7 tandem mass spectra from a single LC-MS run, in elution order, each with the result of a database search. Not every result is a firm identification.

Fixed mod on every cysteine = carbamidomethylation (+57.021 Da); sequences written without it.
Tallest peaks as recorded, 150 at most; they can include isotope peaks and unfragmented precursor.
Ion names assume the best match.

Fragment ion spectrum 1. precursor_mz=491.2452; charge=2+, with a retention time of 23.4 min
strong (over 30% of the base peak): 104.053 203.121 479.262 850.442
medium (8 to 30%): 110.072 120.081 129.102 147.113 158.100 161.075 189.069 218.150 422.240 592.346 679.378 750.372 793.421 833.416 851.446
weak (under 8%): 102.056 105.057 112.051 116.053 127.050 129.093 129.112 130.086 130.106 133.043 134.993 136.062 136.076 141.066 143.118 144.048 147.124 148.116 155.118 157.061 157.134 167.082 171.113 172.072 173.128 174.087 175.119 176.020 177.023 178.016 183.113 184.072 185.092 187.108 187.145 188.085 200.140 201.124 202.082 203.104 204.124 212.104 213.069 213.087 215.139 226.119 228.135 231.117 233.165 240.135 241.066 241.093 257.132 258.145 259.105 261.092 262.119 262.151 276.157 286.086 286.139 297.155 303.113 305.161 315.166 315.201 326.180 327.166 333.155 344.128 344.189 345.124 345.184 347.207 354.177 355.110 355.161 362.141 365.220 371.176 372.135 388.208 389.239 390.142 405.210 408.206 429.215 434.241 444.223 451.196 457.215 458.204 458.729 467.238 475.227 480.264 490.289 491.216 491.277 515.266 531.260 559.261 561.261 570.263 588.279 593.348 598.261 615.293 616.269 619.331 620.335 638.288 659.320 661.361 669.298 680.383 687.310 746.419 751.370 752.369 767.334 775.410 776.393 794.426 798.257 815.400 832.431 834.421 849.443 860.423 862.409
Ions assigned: [(147.113, "y(1) +K"), (218.150, "y(2) +A"), (365.220, "y(3) +F"), (422.240, "y(4) +G"), (479.262, "y(5) +G"), (240.135, "y(5)²⁺"), (592.346, "y(6) +L"), (679.378, "y(7) +S"), (793.421, "y(8) +N"), (850.442, "y(9) +G"), (189.069, "b(2) +MG"), (303.113, "b(3) +N"), (390.142, "b(4) +S"), (129.102, "y(1)-H2O"), (130.086, "y(1)-NH3"), (200.140, "y(2)-H2O"), (201.124, "y(2)-NH3"), (347.207, "y(3)-H2O"), (405.210, "y(4)-NH3"), (661.361, "y(7)-H2O"), (775.410, "y(8)-H2O"), (776.393, "y(8)-NH3"), (388.208, "y(8)-H2O²⁺"), (832.431, "y(9)-H2O"), (833.416, "y(9)-NH3"), (286.086, "b(3)-NH3"), (372.135, "b(4)-H2O"), (161.075, "a(2)"), (143.118, "int(LG-CO)"), (171.113, "int(LG)"), (172.072, "int(GN)"), (174.087, "int(NS-CO)"), (184.072, "int(NS-H2O)"), (202.082, "int(NS)"), (228.135, "int(LGG)"), (241.093, "int(GNS-H2O)"), (258.145, "int(SLG)"), (259.105, "int(GNS)"), (262.119, "int(GGF)"), (297.155, "int(NSL-H2O)"), (315.166, "int(NSL)"), (333.155, "int(GGFA)"), (104.053, "M immonium"), (120.081, "F immonium"), (105.057, "M immonium iso1"), (130.106, "y(1)-H2O iso1"), (148.116, "y(1) iso1"), (480.264, "y(5) iso1"), (593.348, "y(6) iso1"), (680.383, "y(7) iso1"), (794.426, "y(8) iso1"), (834.421, "y(9)-NH3 iso1"), (851.446, "y(9) iso1")]
What it could be: {"MGNSLGGFAK": "99%"}
Calculated monoisotopic mass: 980.4750 Da

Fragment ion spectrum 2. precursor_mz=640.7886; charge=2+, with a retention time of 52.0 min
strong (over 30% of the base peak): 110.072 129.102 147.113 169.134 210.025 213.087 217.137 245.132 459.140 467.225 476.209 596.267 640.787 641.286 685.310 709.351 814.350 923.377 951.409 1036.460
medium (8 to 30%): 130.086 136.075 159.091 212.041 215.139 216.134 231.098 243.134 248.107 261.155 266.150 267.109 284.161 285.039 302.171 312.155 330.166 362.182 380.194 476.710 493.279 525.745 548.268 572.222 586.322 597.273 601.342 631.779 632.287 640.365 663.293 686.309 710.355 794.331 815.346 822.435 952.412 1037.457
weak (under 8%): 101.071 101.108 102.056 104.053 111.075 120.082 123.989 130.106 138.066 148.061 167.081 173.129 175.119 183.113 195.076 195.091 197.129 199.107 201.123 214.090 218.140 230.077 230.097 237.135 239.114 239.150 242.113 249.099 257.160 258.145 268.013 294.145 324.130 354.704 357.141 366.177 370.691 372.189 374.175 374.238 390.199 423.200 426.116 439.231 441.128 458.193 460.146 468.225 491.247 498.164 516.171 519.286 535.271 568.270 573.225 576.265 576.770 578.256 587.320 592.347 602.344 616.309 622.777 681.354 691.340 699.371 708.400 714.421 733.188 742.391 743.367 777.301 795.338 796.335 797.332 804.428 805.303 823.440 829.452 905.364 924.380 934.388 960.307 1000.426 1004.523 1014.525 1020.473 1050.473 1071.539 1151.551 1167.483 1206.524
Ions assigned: no ion series assigned
What it could be: unidentified

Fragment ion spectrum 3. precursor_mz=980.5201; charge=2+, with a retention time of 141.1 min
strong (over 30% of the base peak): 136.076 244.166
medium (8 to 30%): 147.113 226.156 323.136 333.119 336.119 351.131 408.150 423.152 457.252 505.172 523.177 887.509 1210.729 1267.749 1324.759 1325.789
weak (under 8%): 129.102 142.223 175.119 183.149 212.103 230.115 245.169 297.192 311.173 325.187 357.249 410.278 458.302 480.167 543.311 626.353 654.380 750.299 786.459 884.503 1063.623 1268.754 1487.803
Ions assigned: [(147.113, "y(1) +K"), (244.166, "y(2) +P"), (357.249, "y(3) +I"), (458.302, "y(4) +T"), (786.459, "y(7) +TQV"), (887.509, "y(8) +T"), (1210.729, "y(11) +PII"), (1267.749, "y(12) +G"), (1324.759, "y(13) +G"), (351.131, "b(3) +[Carbamyl]-GSY"), (408.150, "b(4) +G"), (523.177, "b(5) +D"), (750.299, "b(8) +LGG"), (129.102, "y(1)-H2O"), (226.156, "y(2)-H2O"), (654.380, "y(13)-NH3²⁺"), (333.119, "b(3)-H2O"), (505.172, "b(5)-H2O"), (323.136, "a(3)"), (212.103, "int(GGP)"), (230.115, "int(TQ)"), (325.187, "int(LGGP)"), (336.119, "int(YGD)"), (423.152, "int(SYGD)"), (136.076, "Y immonium"), (245.169, "y(2) iso1"), (1268.754, "y(12) iso1")]
What it could be: {"[Carbamyl]-GSYGDLGGPIITTQVTIPK": "85%", "anything else": "15%"}
Calculated monoisotopic mass: 1959.0313 Da

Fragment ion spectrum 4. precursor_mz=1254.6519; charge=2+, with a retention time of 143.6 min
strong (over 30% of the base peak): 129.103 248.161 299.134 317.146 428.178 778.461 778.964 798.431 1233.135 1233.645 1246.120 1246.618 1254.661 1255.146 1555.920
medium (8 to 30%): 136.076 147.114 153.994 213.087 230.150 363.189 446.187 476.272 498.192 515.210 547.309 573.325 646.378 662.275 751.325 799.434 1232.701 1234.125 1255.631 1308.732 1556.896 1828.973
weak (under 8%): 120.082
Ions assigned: [(147.114, "y(1) +K"), (248.161, "y(2) +T"), (363.189, "y(3) +D"), (476.272, "y(4) +L"), (547.309, "y(5) +A"), (646.378, "y(6) +V"), (1232.701, "y(11)"), (1555.920, "y(14) +PIL"), (778.461, "y(14)²⁺"), (317.146, "b(3) +[Carbamyl]-TAT"), (446.187, "b(4) +E"), (751.325, "b(7) +SFA"), (129.103, "y(1)-H2O"), (230.150, "y(2)-H2O"), (299.134, "b(3)-H2O"), (428.178, "b(4)-H2O"), (515.210, "b(5)-H2O"), (662.275, "b(6)-H2O"), (1254.661, "p²⁺"), (213.087, "int(DP)"), (120.082, "F immonium"), (136.076, "Y immonium"), (778.964, "y(14)²⁺ iso1")]
What it could be: {"[Carbamyl]-TATESFASDPILYRPVAVALDTK": "90%"}
Calculated monoisotopic mass: 2507.2908 Da

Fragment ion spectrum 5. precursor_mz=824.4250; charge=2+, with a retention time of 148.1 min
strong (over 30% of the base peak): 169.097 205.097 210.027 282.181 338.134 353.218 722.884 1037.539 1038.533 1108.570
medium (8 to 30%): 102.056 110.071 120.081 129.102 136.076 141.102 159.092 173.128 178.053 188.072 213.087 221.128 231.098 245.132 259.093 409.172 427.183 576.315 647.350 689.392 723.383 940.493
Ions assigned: [(205.097, "y(1) +W"), (940.493, "y(8)"), (1037.539, "y(9) +P"), (1108.570, "y(10) +A"), (259.093, "b(2) +EE"), (427.183, "b(4) +PA"), (338.134, "b(3)-H2O"), (409.172, "b(4)-H2O"), (102.056, "a(1)"), (231.098, "a(2)"), (282.181, "int(PAI)"), (353.218, "int(PAIA)"), (576.315, "int(PIEHV)"), (110.071, "H immonium"), (159.092, "W immonium")]
What it could be: {"EEPAIAPIEHVLSGW": "90%"}
Calculated monoisotopic mass: 1646.8304 Da

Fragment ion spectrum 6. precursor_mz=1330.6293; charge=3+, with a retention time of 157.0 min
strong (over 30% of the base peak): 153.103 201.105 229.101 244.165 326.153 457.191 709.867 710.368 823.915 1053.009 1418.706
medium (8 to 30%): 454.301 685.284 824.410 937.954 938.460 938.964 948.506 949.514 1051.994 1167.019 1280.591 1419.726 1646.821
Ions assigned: [(244.165, "y(2) +PK"), (454.301, "y(4) +PL"), (948.506, "y(8)"), (1418.706, "y(13)"), (709.867, "y(13)²⁺"), (1646.821, "y(15) +PM"), (823.915, "y(15)²⁺"), (937.954, "y(17)²⁺ +PM"), (1051.994, "y(19)²⁺ +PM"), (201.105, "int(PM-CO)"), (229.101, "int(PM)"), (326.153, "int(PMP)"), (457.191, "int(PMPM)"), (685.284, "int(PMPMPM)"), (710.368, "y(13)²⁺ iso1"), (824.410, "y(15)²⁺ iso1"), (938.460, "y(17)²⁺ iso1"), (938.964, "y(17)²⁺ iso2"), (949.514, "y(8) iso1")]
What it could be: {"GGSGGFTAPVGGPDGTVPM[Oxidation]PMPMPMPMPSANTPFSYPLPK picked at isotope +1": "30%", "GGSGGFTAPVGGPDGTVPMPM[Oxidation]PMPMPMPSANTPFSYPLPK picked at isotope +1": "25%", "anything else": "45%"}

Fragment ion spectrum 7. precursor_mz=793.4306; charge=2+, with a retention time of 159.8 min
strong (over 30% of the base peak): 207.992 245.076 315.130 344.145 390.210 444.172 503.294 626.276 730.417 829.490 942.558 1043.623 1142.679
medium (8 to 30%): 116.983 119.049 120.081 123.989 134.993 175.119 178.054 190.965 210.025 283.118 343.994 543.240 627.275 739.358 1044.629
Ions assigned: [(175.119, "y(1) +R"), (390.210, "y(3) +TN"), (503.294, "y(4) +L"), (730.417, "y(6) +NI"), (829.490, "y(7) +V"), (1043.623, "y(9) +TI"), (1142.679, "y(10) +V"), (315.130, "b(3) +[Carbamyl]-GVD"), (444.172, "b(4) +E"), (543.240, "b(5) +V"), (626.276, "b(6)-H2O"), (739.358, "b(7)-H2O"), (245.076, "int(DE)"), (344.145, "int(VDE)"), (627.275, "b(6)-H2O iso1"), (1044.629, "y(9) iso1")]
What it could be: {"[Carbamyl]-GVDEVTIVNILTNR": "85%", "anything else": "15%"}
Calculated monoisotopic mass: 1584.8471 Da

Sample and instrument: Sample organism: Homo sapiens. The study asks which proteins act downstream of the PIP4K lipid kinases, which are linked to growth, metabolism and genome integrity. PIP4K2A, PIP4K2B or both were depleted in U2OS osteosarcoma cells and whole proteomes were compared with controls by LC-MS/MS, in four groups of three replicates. enzyme=trypsin. Mass spectrometer used: Q Exactive.